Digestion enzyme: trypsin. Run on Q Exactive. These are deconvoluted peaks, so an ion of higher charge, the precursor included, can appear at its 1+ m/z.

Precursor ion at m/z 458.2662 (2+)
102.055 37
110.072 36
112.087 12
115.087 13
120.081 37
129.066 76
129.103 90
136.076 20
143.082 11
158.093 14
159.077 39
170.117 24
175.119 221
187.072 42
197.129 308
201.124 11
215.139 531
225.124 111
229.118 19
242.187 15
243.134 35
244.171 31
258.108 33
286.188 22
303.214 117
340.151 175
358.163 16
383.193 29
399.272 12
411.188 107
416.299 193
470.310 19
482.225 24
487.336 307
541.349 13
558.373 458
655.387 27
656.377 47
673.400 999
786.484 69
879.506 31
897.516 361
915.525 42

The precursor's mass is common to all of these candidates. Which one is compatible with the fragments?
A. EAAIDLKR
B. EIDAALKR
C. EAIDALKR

Pick B, EIDAALKR.

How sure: 99%
Peaks accounted for:
  673.400 y6
  215.139 a2
  558.373 y5
  487.336 y4
  175.119 y1
  416.299 y3
  340.151 b3-H2O
  303.214 y2
  225.124 b2-H2O
  411.188 b4-H2O
  786.484 y7
  656.377 y6-NH3
  187.072 internal DA
  915.525 parent
  159.077 internal DA-CO
  102.055 a1
  243.134 b2
  258.108 internal DAA
  244.171 y4 2+
  655.387 y6-H2O
  482.225 b5-H2O
  286.188 y2-NH3
  229.118 internal ID
  470.310 y4-NH3
  358.163 b3
  242.187 internal LK
  158.093 y1-NH3
  115.087 internal AA-CO
  541.349 y5-NH3
  399.272 y3-NH3
  112.087 imm(R-NH3)
  201.124 internal ID-CO
  143.082 internal AA